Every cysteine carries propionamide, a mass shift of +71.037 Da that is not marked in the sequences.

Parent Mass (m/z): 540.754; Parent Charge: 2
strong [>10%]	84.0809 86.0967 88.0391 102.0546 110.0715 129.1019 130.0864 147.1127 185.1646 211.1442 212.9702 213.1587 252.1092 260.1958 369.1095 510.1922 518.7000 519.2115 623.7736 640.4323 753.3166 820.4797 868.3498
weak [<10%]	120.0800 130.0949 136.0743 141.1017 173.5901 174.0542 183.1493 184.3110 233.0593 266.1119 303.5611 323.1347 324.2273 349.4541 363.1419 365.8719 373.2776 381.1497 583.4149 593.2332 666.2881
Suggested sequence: VLDSDTESSK (90%)
Molecular formula: C43H73N11O21 | Theoretical neutral mass: 1079.4982 Da | Backbone bonds with an ion: 4 of 9 | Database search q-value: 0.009 | From protein: Sterile alpha motif domain containing 7 (SAMD7, E1BHF0) | Protein positions: 193-202 | Protein's organism: Bos taurus | Observed mass: 1079.493 Da | Residues whose order the peaks leave open: V1-L2, D5-S9
Peaks accounted for: Imm-L/I = 86.0967; a2 = 185.1646; y8 = 868.3498; y1 = 147.1127; b2 = 213.1587; y1-NH3 = 130.0864; y1-H2O = 129.1019; y7 = 753.3166; Imm-K-NH3 = 84.0809; Imm-E = 102.0546; Imm-D = 88.0391; y6 = 666.2881

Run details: The biological material was derived from Bos taurus. Conditions of this sample: strain: German Holstein; material: kidney cortex and medulla; medium: total mixed ration, 15% crude protein. Enzymatic digestion was performed using trypsin. The mass spectrometer was Q Exactive HF.